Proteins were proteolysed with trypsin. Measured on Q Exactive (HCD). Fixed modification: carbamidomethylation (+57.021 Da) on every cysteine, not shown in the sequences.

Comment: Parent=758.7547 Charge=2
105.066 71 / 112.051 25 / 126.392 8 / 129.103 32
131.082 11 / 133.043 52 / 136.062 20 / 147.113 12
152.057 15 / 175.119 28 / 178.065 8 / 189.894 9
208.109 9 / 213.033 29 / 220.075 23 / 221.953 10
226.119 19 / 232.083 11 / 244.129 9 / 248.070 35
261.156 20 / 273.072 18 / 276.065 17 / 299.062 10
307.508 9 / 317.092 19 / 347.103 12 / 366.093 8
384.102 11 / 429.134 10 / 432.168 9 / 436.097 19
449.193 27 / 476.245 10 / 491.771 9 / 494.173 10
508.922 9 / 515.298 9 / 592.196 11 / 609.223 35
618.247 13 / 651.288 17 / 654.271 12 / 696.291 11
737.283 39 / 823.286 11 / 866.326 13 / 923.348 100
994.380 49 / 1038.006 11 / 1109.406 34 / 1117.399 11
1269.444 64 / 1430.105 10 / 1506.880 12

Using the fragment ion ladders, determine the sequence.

Precursor m/z = 758.7547, charge = 2+, neutral mass = 1515.495 Da.

For the y series, read from the C-terminus and start from water plus a proton (19.018):
y1 175.119: +156.101 = R
y 449.193: +274.074 = perhaps C(+57.02) + N (order unknown)
y 609.223: +160.030 = C(+57.02)
y 737.283: +128.060 = Q
y 866.326: +129.043 = E
y 923.348: +57.022 = G
y 994.380: +71.032 = A
y 1109.406: +115.026 = D
y 1269.444: +160.038 = C(+57.02)
Intact peptide (MH+) less the final y ion: 247.06 = perhaps C(+57.02) + S (order unknown)

These steps get as far as [247.06 Da]CDAGEQC[274.074 Da]R, leaving the gaps open.

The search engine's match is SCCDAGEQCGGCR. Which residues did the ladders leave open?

- SC[+57.0215]: calculated 247.063, observed 247.06
- GGC[+57.0215]: calculated 274.074, observed 274.074
Its calculated mass is 1515.496 Da, and the precursor gives 1515.495.

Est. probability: 0.99
Annotation: y8+ (923.348), y11+ (1269.444), C(cam) immonium (133.043), y9+ (994.380), y6+ (737.283), y5+ (609.223), b2+ (248.070), y10+ (1109.406), y1+ (175.119), y4+ (449.193), a2+ (220.075), int(CCD) (436.097), int(CD) (276.065), y7+ (866.326), int(CDA) (347.103), y5-NH3+ (592.196), y4-NH3+ (432.168)